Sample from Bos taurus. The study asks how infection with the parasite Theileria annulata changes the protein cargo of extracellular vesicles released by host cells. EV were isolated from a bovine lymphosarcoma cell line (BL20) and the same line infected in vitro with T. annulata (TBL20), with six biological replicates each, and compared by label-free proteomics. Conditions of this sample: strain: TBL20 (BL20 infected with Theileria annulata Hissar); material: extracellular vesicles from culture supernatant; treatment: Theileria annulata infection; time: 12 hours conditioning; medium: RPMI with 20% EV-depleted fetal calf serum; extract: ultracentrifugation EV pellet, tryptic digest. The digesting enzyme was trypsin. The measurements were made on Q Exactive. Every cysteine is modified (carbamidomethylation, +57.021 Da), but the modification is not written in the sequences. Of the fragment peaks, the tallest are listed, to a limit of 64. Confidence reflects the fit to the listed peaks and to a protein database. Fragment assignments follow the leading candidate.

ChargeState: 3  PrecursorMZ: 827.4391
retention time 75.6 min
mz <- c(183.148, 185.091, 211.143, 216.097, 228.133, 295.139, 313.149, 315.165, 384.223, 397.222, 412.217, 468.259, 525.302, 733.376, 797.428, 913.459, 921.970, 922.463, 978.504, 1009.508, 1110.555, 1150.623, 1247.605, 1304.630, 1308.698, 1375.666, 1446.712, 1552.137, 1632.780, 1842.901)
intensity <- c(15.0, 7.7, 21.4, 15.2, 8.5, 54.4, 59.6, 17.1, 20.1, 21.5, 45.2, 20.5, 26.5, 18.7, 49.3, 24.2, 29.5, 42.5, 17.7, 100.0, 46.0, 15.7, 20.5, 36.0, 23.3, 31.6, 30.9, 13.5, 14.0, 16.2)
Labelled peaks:
183.148	LP-CO internal
185.091	b2
211.143	LP internal
216.097	SQ internal
228.133	QV internal
295.139	b3-H2O
313.149	b3
315.165	SQV internal
384.223	a4
397.222	PLW internal
412.217	b4
468.259	PLWA internal
525.302	b5
797.428	y7
913.459	y17-NH3^2+
921.970	y17^2+
978.504	y18^2+
1009.508	y9
1110.555	y10
1247.605	y11
1304.630	y12
1375.666	y13
1446.712	y14
1632.780	y15
1842.901	y17
Match: PSQVLLPLWAAGHTPDFFGSALR
Posterior probability: 99%
PTMs: none; Calculated mass: 2479.3012 Da; Mass error: -2.3 ppm; Share of listed intensity explained: 87%; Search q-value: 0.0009; Protein: Integrin alpha-5 (ITGA5, Q27977)